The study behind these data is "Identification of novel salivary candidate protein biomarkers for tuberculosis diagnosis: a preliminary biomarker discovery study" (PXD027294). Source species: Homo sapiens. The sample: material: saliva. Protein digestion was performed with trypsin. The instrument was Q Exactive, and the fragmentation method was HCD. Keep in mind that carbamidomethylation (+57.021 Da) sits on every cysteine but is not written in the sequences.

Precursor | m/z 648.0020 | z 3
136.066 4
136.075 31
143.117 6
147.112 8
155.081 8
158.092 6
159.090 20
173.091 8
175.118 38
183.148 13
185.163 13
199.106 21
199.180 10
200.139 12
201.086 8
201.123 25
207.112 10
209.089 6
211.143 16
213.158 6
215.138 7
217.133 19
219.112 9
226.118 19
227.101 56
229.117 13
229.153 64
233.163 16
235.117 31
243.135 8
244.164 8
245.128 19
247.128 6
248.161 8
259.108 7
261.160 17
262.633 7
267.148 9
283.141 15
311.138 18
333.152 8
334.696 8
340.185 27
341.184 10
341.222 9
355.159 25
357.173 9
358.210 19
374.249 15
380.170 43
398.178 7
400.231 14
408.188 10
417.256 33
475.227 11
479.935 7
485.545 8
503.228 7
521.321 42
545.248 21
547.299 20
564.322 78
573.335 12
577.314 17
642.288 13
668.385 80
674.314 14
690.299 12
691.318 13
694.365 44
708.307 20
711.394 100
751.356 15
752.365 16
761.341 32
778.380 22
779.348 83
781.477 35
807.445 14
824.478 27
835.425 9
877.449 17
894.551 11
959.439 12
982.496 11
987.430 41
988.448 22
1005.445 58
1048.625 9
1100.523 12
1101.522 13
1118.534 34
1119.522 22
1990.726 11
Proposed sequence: none found